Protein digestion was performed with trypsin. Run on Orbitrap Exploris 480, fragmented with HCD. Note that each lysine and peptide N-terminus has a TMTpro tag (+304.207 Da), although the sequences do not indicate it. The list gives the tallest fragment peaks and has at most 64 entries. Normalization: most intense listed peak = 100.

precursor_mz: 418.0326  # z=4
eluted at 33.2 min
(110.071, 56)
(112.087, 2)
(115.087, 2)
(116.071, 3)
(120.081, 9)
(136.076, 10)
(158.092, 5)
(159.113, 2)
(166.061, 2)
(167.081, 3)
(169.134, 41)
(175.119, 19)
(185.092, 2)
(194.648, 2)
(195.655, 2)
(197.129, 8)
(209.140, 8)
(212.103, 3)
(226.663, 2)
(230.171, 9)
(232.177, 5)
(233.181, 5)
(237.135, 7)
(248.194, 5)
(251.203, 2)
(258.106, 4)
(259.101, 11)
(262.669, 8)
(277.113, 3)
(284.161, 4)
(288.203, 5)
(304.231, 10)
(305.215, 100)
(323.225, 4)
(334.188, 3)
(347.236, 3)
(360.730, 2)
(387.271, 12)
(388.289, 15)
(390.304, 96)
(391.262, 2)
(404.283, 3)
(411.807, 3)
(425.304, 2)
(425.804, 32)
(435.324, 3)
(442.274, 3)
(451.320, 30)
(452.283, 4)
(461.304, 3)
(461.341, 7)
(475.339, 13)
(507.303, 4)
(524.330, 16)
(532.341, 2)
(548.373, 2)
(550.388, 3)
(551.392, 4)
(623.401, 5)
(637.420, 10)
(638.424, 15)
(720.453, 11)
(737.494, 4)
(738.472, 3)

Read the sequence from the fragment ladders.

Precursor (4+) at m/z 418.0326: neutral mass 1668.101 Da.

y series, reading in from the C-terminus, initial value water plus a proton (19.018):
y1 175.119: +156.101 = R
y2 288.203: +113.084 = L/I
y3 387.271: +99.068 = V
y4 524.330: +137.059 = H
y5 623.401: +99.071 = V
y6 720.453: +97.052 = P
Going from the last y ion to the whole peptide (MH+): 948.66 = an unread stretch

Sequence with mass gaps: {948.66}PVHVLR. L = Leu or Ile.

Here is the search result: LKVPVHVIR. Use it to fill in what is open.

948.66: (tmtpro)-LK(tmtpro)V, 948.662 by calculation
Calculated mass 1668.106 Da; observed 1668.101 Da.

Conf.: 99%
Peak labels: y1 = 175.119, y2 = 288.203, y3 = 387.271, y4 = 524.330, y4++ = 262.669, y5 = 623.401, y6 = 720.453, y6++ = 360.730, b2++ = 425.804, b3++ = 475.339, y1-NH3 = 158.092, y4-NH3 = 507.303, a1 = 390.304, internal VP-CO = 169.134, internal VP = 197.129, internal VH-CO = 209.140, internal VH = 237.135, internal PVH = 334.188, imm H = 110.071, imm R-NH3 = 112.087, tag ion = 305.215